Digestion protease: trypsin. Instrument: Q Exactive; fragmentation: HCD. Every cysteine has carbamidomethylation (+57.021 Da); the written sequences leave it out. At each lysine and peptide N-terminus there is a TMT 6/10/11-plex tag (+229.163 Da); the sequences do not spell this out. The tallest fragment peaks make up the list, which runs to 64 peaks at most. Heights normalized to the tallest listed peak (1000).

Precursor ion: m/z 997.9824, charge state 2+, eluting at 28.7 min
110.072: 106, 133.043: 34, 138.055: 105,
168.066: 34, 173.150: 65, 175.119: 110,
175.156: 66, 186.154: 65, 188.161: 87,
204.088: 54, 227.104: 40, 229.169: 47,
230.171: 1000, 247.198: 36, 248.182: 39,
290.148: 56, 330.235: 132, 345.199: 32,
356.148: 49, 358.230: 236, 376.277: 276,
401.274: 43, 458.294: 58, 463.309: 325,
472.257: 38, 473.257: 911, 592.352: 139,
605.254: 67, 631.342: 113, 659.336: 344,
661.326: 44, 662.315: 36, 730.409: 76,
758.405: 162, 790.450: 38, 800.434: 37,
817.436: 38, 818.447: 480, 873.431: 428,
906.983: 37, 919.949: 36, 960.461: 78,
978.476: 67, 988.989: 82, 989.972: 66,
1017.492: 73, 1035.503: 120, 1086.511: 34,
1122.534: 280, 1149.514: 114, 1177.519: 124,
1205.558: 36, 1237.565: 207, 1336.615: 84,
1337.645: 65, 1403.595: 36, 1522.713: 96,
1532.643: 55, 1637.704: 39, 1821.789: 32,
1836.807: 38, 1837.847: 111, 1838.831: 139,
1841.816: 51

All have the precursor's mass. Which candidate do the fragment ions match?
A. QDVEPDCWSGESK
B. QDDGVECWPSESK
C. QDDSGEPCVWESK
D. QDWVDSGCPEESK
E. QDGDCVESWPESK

Choice D, QDWVDSGCPEESK. Matching b and y ions: 9 for A, 11 for B, 9 for C, 19 for D and 9 for E.

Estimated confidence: 0.99
Labelled peaks:
m/z 133.043: Imm-C(cam)
m/z 227.104: PE internal
m/z 230.171: cleaved tag
m/z 330.235: a(1)
m/z 356.148: PEE internal
m/z 358.230: b(1)
m/z 376.277: y(1)
m/z 463.309: y(2)
m/z 473.257: b(2)
m/z 592.352: y(3)
m/z 631.342: a(3)
m/z 659.336: b(3)
m/z 730.409: a(4)
m/z 758.405: b(4)
m/z 800.434: y(5)-H2O
m/z 818.447: y(5)
m/z 873.431: b(5)
m/z 960.461: b(6)
m/z 978.476: y(6)
m/z 1017.492: b(7)
m/z 1035.503: y(7)
m/z 1122.534: y(8)
m/z 1177.519: b(8)
m/z 1237.565: y(9)
m/z 1336.615: y(10)
m/z 1522.713: y(11)
m/z 1532.643: b(11)